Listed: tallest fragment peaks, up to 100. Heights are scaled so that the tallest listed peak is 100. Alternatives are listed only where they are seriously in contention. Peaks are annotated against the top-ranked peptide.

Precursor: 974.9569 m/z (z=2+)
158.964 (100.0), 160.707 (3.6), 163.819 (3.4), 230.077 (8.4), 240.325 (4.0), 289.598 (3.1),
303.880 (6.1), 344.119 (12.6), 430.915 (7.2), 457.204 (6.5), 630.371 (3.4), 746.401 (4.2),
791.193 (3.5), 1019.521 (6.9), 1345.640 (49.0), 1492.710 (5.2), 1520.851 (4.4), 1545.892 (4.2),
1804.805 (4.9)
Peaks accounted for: 746.401 [y6] | 1019.521 [y8] | 1345.640 [y11] | 1492.710 [y12] | 230.077 [b2] | 344.119 [b3] | 457.204 [b4]
Match: DNNLFPNDC[Carbamidomethyl]ISIEELR
Est. probability: 0.90
Modified residues: carbamidomethylation on C9; Formula: C82H129N23O30S; Calculated monoisotopic mass: 1947.8996 Da; Error: -0.2 ppm; Share of listed intensity explained: 39%; Backbone bonds with an ion: 6 of 15; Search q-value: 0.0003; Source protein: ABC-type phosphate transport system, periplasmic component (sphX, A0A2K5ATA2); Position in protein: 153-168; Protein's organism: Candidatus Nitrosocaldus

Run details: Organism: Candidatus Nitrosocaldus cavascurensis. Recorded for this sample: material: cell membrane fraction; medium: freshwater medium with 1 mM ammonium chloride and 1 mM pyruvate; setting: bioreactor batch culture at 68 °C, pH 7.0; extract: n-dodecyl-beta-D-maltoside solubilized membrane proteins, blue-native PAGE gel bands. Proteolysis was carried out with trypsin. Data acquired on Q Exactive HF. Charge deconvolution was applied to those fragments whose charge was readable.